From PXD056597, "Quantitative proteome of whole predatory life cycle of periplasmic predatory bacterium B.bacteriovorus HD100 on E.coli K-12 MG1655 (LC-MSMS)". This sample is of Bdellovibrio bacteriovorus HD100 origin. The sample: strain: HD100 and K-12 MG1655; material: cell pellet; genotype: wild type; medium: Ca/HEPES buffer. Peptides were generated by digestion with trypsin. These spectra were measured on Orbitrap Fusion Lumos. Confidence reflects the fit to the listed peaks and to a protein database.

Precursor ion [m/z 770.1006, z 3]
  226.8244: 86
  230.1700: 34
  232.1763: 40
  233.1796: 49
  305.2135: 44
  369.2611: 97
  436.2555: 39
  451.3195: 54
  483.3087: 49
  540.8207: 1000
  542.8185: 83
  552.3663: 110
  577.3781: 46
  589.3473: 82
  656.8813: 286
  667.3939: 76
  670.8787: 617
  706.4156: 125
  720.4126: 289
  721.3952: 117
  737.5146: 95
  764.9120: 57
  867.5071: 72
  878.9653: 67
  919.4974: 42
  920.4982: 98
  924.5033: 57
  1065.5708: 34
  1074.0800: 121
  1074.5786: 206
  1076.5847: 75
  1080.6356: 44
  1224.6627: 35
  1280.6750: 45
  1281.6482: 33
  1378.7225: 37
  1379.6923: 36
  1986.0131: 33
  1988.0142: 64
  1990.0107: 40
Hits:
- (tmtpro)-MTK(tmtpro)DLEDSIDTK(tmtpro) [99%]
Modified residues: a TMTpro tag on the N-terminus, a TMTpro tag on K3 and a TMTpro tag on K12
Precursor mass error: -0.6 ppm
Matched intensity: 16%
Backbone bonds with an ion: 7 of 11
From protein: Prepilin-type N-terminal cleavage/methylation domain-containing protein (Bd2210, Q6ML13)
Protein positions: 42-53
What each peak is: cleaved tag = 305.2135 | b1 = 436.2555 | y1 = 451.3195 | b4 2+ = 542.8185 | y2 = 552.3663 | y3 = 667.3939 | b7 2+ = 721.3952 | b8 2+ = 764.9120 | y5 = 867.5071 | b10 2+ = 878.9653 | y8 = 1224.6627